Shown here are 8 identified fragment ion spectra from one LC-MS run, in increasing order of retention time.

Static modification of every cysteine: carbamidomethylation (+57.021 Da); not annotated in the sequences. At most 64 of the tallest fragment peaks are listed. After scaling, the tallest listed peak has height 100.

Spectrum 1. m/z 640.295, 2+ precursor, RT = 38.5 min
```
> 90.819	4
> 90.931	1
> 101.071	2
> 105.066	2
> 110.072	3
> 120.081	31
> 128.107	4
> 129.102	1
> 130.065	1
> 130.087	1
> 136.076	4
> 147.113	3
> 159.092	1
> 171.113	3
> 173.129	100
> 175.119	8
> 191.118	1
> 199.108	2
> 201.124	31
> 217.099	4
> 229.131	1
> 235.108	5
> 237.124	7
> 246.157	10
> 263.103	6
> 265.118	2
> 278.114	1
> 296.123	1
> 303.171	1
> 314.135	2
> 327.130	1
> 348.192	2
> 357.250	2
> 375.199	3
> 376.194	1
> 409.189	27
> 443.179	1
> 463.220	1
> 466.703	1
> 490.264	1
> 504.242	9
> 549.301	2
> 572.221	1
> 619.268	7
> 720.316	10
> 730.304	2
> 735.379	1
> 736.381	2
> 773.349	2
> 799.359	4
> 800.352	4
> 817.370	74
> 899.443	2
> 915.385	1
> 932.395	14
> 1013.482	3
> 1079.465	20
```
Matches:
1. SIFDPTDEEAR [near certain]
Modified residues: none
Assignments:
```
> 90.819	4 n/a
> 90.931	1 n/a
> 101.071	2 n/a
> 105.066	2 n/a
> 110.072	3 n/a
> 120.081	31 immonium F
> 128.107	4 n/a
> 129.102	1 n/a
> 130.065	1 n/a
> 130.087	1 n/a
> 136.076	4 n/a
> 147.113	3 n/a
> 159.092	1 n/a
> 171.113	3 internal-PT-CO
> 173.129	100 a2
> 175.119	8 y1
> 191.118	1 n/a
> 199.108	2 internal-PT
> 201.124	31 b2
> 217.099	4 n/a
> 229.131	1 y2-NH3
> 235.108	5 internal-FD-CO
> 237.124	7 n/a
> 246.157	10 y2
> 263.103	6 internal-FD
> 265.118	2 n/a
> 278.114	1 n/a
> 296.123	1 internal-DPT-H2O
> 303.171	1 n/a
> 314.135	2 internal-DPT
> 327.130	1 n/a
> 348.192	2 b3
> 357.250	2 n/a
> 375.199	3 y3
> 376.194	1 n/a
> 409.189	27 y7 2+
> 443.179	1 internal-PTDE
> 463.220	1 b4
> 466.703	1 y8 2+
> 490.264	1 n/a
> 504.242	9 y4
> 549.301	2 n/a
> 572.221	1 internal-PTDEE
> 619.268	7 y5
> 720.316	10 y6
> 730.304	2 n/a
> 735.379	1 n/a
> 736.381	2 n/a
> 773.349	2 n/a
> 799.359	4 y7-H2O
> 800.352	4 n/a
> 817.370	74 y7
> 899.443	2 n/a
> 915.385	1 n/a
> 932.395	14 y8
> 1013.482	3 n/a
> 1079.465	20 y9
```

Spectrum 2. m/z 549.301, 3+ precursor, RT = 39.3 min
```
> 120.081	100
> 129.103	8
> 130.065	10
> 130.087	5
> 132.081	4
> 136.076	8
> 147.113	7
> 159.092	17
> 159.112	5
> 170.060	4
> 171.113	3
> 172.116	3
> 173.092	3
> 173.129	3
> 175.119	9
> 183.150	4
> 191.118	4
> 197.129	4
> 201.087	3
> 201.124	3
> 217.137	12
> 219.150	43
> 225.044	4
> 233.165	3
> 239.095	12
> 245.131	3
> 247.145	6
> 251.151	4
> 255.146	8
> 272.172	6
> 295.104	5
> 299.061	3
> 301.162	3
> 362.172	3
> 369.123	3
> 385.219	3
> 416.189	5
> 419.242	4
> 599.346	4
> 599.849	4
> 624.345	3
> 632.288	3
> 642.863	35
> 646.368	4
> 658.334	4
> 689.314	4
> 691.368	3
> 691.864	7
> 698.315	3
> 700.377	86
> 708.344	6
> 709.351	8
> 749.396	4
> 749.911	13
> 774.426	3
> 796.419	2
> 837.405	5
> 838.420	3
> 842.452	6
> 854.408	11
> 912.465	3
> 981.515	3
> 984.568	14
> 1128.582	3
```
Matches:
1. FVDSGRPIQQVFPR [near certain]
Modified residues: none
Assignments:
```
> 120.081	100 immonium F
> 129.103	8 n/a
> 130.065	10 n/a
> 130.087	5 n/a
> 132.081	4 n/a
> 136.076	8 n/a
> 147.113	7 n/a
> 159.092	17 n/a
> 159.112	5 n/a
> 170.060	4 n/a
> 171.113	3 n/a
> 172.116	3 n/a
> 173.092	3 n/a
> 173.129	3 n/a
> 175.119	9 y1
> 183.150	4 n/a
> 191.118	4 n/a
> 197.129	4 n/a
> 201.087	3 n/a
> 201.124	3 n/a
> 217.137	12 n/a
> 219.150	43 a2
> 225.044	4 n/a
> 233.165	3 n/a
> 239.095	12 n/a
> 245.131	3 n/a
> 247.145	6 b2
> 251.151	4 n/a
> 255.146	8 y2-NH3
> 272.172	6 y2
> 295.104	5 n/a
> 299.061	3 n/a
> 301.162	3 internal-SGR
> 362.172	3 b3
> 369.123	3 n/a
> 385.219	3 n/a
> 416.189	5 internal-DSGR
> 419.242	4 y3
> 599.346	4 y10 2+
> 599.849	4 y10 2+ isotope
> 624.345	3 n/a
> 632.288	3 n/a
> 642.863	35 y11 2+
> 646.368	4 y5
> 658.334	4 n/a
> 689.314	4 n/a
> 691.368	3 y12-H2O 2+
> 691.864	7 y12-NH3 2+
> 698.315	3 n/a
> 700.377	86 y12 2+
> 708.344	6 n/a
> 709.351	8 n/a
> 749.396	4 n/a
> 749.911	13 y13 2+
> 774.426	3 y6
> 796.419	2 n/a
> 837.405	5 n/a
> 838.420	3 n/a
> 842.452	6 n/a
> 854.408	11 n/a
> 912.465	3 n/a
> 981.515	3 n/a
> 984.568	14 y8
> 1128.582	3 b10
```
Further peaks fit a co-eluting peptide: FAGRPELAWTATAIGEHHTK/4 at m/z 549.04, with y1 147.113, y3 385.219, b6 658.334, y6 708.344, b8 842.452

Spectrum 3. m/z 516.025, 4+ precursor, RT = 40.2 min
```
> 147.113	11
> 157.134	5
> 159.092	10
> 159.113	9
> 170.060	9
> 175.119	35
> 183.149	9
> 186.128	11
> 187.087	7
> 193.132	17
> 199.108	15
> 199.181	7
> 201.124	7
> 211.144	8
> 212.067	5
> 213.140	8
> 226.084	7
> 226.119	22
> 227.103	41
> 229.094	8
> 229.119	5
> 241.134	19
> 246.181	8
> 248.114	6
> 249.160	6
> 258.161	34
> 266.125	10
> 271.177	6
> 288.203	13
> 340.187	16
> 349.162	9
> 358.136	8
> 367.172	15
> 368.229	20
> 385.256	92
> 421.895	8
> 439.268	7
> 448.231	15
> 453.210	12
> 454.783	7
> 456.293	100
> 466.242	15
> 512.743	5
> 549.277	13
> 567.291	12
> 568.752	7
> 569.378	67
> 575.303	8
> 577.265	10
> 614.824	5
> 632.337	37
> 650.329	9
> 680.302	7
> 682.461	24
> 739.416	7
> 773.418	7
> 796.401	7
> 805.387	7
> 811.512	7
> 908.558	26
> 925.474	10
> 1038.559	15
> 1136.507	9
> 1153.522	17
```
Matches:
1. GAHTVTTQNNEPELLAPLR [near certain]
Modified residues: none
Assignments:
```
> 147.113	11 n/a
> 157.134	5 n/a
> 159.092	10 n/a
> 159.113	9 n/a
> 170.060	9 n/a
> 175.119	35 y1
> 183.149	9 internal-PL-CO
> 186.128	11 n/a
> 187.087	7 n/a
> 193.132	17 y3 2+
> 199.108	15 internal-EP-CO
> 199.181	7 n/a
> 201.124	7 internal-TV
> 211.144	8 internal-PL
> 212.067	5 n/a
> 213.140	8 n/a
> 226.084	7 n/a
> 226.119	22 n/a
> 227.103	41 internal-EP
> 229.094	8 internal-NN
> 229.119	5 n/a
> 241.134	19 n/a
> 246.181	8 n/a
> 248.114	6 b3-H2O
> 249.160	6 n/a
> 258.161	34 n/a
> 266.125	10 b3
> 271.177	6 y2-NH3
> 288.203	13 y2
> 340.187	16 internal-PEL
> 349.162	9 b4-H2O
> 358.136	8 internal-NNE
> 367.172	15 b4
> 368.229	20 y3-NH3
> 385.256	92 y3
> 421.895	8 n/a
> 439.268	7 y4-NH3
> 448.231	15 b5-H2O
> 453.210	12 n/a
> 454.783	7 y8 2+
> 456.293	100 y4
> 466.242	15 b5
> 512.743	5 b10 2+
> 549.277	13 b6-H2O
> 567.291	12 b6
> 568.752	7 b11-NH3 2+
> 569.378	67 y5
> 575.303	8 n/a
> 577.265	10 b11 2+
> 614.824	5 n/a
> 632.337	37 n/a
> 650.329	9 b7-H2O
> 680.302	7 n/a
> 682.461	24 y6
> 739.416	7 n/a
> 773.418	7 n/a
> 796.401	7 b8
> 805.387	7 n/a
> 811.512	7 y7
> 908.558	26 y8
> 925.474	10 n/a
> 1038.559	15 n/a
> 1136.507	9 b11-NH3
> 1153.522	17 b11
```

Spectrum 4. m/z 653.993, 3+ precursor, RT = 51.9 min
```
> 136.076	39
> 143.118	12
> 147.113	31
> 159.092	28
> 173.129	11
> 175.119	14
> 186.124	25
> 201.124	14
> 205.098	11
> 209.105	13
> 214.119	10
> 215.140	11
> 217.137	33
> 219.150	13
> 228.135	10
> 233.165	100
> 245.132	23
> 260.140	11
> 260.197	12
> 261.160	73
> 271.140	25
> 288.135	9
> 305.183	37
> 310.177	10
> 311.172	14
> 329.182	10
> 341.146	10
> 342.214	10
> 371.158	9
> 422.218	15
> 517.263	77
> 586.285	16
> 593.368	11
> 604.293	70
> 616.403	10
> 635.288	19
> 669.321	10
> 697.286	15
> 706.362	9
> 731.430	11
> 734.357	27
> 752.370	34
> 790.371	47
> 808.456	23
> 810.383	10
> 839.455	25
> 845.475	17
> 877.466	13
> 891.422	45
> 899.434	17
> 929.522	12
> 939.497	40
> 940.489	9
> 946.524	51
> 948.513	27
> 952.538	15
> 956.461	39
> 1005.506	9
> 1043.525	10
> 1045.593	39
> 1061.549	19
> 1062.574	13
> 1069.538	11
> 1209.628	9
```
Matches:
1. NVAHSGSVFGLTWSPDGTK [near certain]
Modified residues: none
Assignments:
```
> 136.076	39 n/a
> 143.118	12 n/a
> 147.113	31 y1
> 159.092	28 immonium W
> 173.129	11 n/a
> 175.119	14 n/a
> 186.124	25 a2
> 201.124	14 n/a
> 205.098	11 n/a
> 209.105	13 n/a
> 214.119	10 b2
> 215.140	11 n/a
> 217.137	33 n/a
> 219.150	13 n/a
> 228.135	10 n/a
> 233.165	100 n/a
> 245.132	23 n/a
> 260.140	11 n/a
> 260.197	12 n/a
> 261.160	73 n/a
> 271.140	25 n/a
> 288.135	9 n/a
> 305.183	37 y3
> 310.177	10 n/a
> 311.172	14 n/a
> 329.182	10 n/a
> 341.146	10 n/a
> 342.214	10 n/a
> 371.158	9 internal-PDGT
> 422.218	15 b4
> 517.263	77 y5
> 586.285	16 y6-H2O
> 593.368	11 n/a
> 604.293	70 y6
> 616.403	10 n/a
> 635.288	19 b7-H2O
> 669.321	10 n/a
> 697.286	15 n/a
> 706.362	9 n/a
> 731.430	11 n/a
> 734.357	27 b8-H2O
> 752.370	34 b8
> 790.371	47 y7
> 808.456	23 n/a
> 810.383	10 n/a
> 839.455	25 n/a
> 845.475	17 n/a
> 877.466	13 n/a
> 891.422	45 y8
> 899.434	17 b9
> 929.522	12 n/a
> 939.497	40 n/a
> 940.489	9 n/a
> 946.524	51 n/a
> 948.513	27 n/a
> 952.538	15 n/a
> 956.461	39 b10
> 1005.506	9 n/a
> 1043.525	10 y10-H2O
> 1045.593	39 n/a
> 1061.549	19 n/a
> 1062.574	13 n/a
> 1069.538	11 b11
> 1209.628	9 n/a
```
Further peaks fit a co-eluting peptide: LFVTNDAATILK/2 at m/z 653.38, with y2 260.197, b2 261.160, y6 616.403, y7 731.430, y8 845.475, y9 946.524, y10 1045.593

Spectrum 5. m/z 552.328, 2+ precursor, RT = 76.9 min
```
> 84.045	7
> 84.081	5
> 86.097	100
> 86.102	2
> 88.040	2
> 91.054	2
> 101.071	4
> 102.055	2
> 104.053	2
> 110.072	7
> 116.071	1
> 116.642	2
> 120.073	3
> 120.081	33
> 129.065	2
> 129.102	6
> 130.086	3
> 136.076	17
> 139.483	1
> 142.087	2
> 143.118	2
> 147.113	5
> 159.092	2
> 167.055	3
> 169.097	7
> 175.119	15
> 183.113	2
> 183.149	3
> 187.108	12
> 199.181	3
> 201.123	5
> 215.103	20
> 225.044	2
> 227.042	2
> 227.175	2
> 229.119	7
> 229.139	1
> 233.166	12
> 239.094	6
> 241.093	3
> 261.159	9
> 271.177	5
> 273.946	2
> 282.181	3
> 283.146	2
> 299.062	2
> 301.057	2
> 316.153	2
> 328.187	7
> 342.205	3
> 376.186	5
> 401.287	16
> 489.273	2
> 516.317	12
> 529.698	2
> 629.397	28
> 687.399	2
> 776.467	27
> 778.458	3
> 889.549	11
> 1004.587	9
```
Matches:
1. VDLFLDILR [near certain]
Modified residues: none
Assignments:
```
> 84.045	7 n/a
> 84.081	5 n/a
> 86.097	100 immonium L/I
> 86.102	2 n/a
> 88.040	2 immonium D
> 91.054	2 n/a
> 101.071	4 n/a
> 102.055	2 n/a
> 104.053	2 n/a
> 110.072	7 n/a
> 116.071	1 n/a
> 116.642	2 n/a
> 120.073	3 n/a
> 120.081	33 immonium F
> 129.065	2 n/a
> 129.102	6 n/a
> 130.086	3 n/a
> 136.076	17 n/a
> 139.483	1 n/a
> 142.087	2 n/a
> 143.118	2 n/a
> 147.113	5 n/a
> 159.092	2 n/a
> 167.055	3 n/a
> 169.097	7 n/a
> 175.119	15 y1
> 183.113	2 n/a
> 183.149	3 n/a
> 187.108	12 a2
> 199.181	3 internal-IL-CO
> 201.123	5 internal-DL-CO
> 215.103	20 b2
> 225.044	2 n/a
> 227.042	2 n/a
> 227.175	2 internal-IL
> 229.119	7 internal-DL
> 229.139	1 n/a
> 233.166	12 internal-LF-CO
> 239.094	6 n/a
> 241.093	3 n/a
> 261.159	9 internal-LF
> 271.177	5 y2-NH3
> 273.946	2 n/a
> 282.181	3 n/a
> 283.146	2 n/a
> 299.062	2 n/a
> 301.057	2 n/a
> 316.153	2 n/a
> 328.187	7 b3
> 342.205	3 internal-LDI
> 376.186	5 internal-DLF
> 401.287	16 y3
> 489.273	2 internal-DLFL
> 516.317	12 y4
> 529.698	2 n/a
> 629.397	28 y5
> 687.399	2 n/a
> 776.467	27 y6
> 778.458	3 n/a
> 889.549	11 y7
> 1004.587	9 y8
```

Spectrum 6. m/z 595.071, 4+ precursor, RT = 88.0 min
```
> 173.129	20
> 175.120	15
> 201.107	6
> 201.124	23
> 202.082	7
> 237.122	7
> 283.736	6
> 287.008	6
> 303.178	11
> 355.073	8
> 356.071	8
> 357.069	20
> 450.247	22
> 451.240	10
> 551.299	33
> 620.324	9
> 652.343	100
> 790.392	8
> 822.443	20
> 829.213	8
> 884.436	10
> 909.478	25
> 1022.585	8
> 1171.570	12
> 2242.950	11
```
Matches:
1. VTYGDLNHLASLALSGITTFQR [very likely]
Modified residues: none
Assignments:
```
> 173.129	20 a2
> 175.120	15 y1
> 201.107	6 n/a
> 201.124	23 b2
> 202.082	7 n/a
> 237.122	7 n/a
> 283.736	6 n/a
> 287.008	6 n/a
> 303.178	11 y2
> 355.073	8 n/a
> 356.071	8 n/a
> 357.069	20 n/a
> 450.247	22 y3
> 451.240	10 n/a
> 551.299	33 y4
> 620.324	9 n/a
> 652.343	100 y5
> 790.392	8 n/a
> 822.443	20 y7
> 829.213	8 n/a
> 884.436	10 n/a
> 909.478	25 y8
> 1022.585	8 n/a
> 1171.570	12 b11
> 2242.950	11 n/a
```

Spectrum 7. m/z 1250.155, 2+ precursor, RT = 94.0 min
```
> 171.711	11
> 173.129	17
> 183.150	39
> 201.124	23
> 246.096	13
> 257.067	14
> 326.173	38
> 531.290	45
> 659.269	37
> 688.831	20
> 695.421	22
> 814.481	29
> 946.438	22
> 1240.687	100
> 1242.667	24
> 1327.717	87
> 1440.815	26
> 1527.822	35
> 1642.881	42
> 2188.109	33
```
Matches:
1. SLIPIDSMDSLSPLTDAVIGDIAR [very likely]
Modified residues: none
Assignments:
```
> 171.711	11 n/a
> 173.129	17 a2
> 183.150	39 n/a
> 201.124	23 b2
> 246.096	13 n/a
> 257.067	14 n/a
> 326.173	38 internal-PID
> 531.290	45 y5
> 659.269	37 internal-PIDSMD
> 688.831	20 n/a
> 695.421	22 n/a
> 814.481	29 y8
> 946.438	22 n/a
> 1240.687	100 y12
> 1242.667	24 n/a
> 1327.717	87 y13
> 1440.815	26 y14
> 1527.822	35 y15
> 1642.881	42 y16
> 2188.109	33 n/a
```

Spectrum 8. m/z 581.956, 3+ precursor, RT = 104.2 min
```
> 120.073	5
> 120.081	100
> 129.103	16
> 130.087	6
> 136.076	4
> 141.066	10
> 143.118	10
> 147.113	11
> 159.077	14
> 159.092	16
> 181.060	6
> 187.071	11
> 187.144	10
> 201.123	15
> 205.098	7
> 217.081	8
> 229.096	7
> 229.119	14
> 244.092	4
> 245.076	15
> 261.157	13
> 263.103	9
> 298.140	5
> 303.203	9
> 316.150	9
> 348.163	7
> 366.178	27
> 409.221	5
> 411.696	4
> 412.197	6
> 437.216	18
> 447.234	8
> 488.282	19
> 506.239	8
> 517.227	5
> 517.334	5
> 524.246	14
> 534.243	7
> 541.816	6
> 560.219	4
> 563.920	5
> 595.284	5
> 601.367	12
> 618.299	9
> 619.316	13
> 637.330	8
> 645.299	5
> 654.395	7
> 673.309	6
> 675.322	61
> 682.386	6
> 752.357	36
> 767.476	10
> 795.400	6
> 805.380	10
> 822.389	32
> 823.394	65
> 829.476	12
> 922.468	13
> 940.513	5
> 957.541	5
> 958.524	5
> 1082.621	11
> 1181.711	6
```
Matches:
1. DLHASLDAVFGGNWNK [near certain]
Modified residues: none
Assignments:
```
> 120.073	5 n/a
> 120.081	100 immonium F
> 129.103	16 y1-H2O
> 130.087	6 y1-NH3
> 136.076	4 n/a
> 141.066	10 internal-AS-H2O
> 143.118	10 n/a
> 147.113	11 y1
> 159.077	14 internal-AS
> 159.092	16 immonium W
> 181.060	6 n/a
> 187.071	11 n/a
> 187.144	10 n/a
> 201.123	15 a2
> 205.098	7 internal-FG
> 217.081	8 n/a
> 229.096	7 n/a
> 229.119	14 b2
> 244.092	4 n/a
> 245.076	15 n/a
> 261.157	13 y2
> 263.103	9 n/a
> 298.140	5 internal-SLD-H2O
> 303.203	9 n/a
> 316.150	9 internal-SLD
> 348.163	7 b3-H2O
> 366.178	27 b3
> 409.221	5 a4
> 411.696	4 y7 2+
> 412.197	6 b8 2+
> 437.216	18 b4
> 447.234	8 y3
> 488.282	19 n/a
> 506.239	8 b5-H2O
> 517.227	5 n/a
> 517.334	5 n/a
> 524.246	14 b5
> 534.243	7 n/a
> 541.816	6 n/a
> 560.219	4 n/a
> 563.920	5 n/a
> 595.284	5 n/a
> 601.367	12 n/a
> 618.299	9 y5
> 619.316	13 b6-H2O
> 637.330	8 b6
> 645.299	5 n/a
> 654.395	7 n/a
> 673.309	6 n/a
> 675.322	61 y6
> 682.386	6 n/a
> 752.357	36 b7
> 767.476	10 n/a
> 795.400	6 a8
> 805.380	10 b8-H2O
> 822.389	32 y7
> 823.394	65 b8
> 829.476	12 n/a
> 922.468	13 b9
> 940.513	5 n/a
> 957.541	5 n/a
> 958.524	5 n/a
> 1082.621	11 n/a
> 1181.711	6 n/a
```
Further peaks fit a co-eluting peptide: GEFDLVDTVLHTLGVK/3 at m/z 581.65, with b2 187.071, y3 303.203, y5 517.334, y6 654.395, y7 767.476, y10 1082.621

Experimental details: Proteins were digested with trypsin. Tandem mass spectra were obtained by HCD.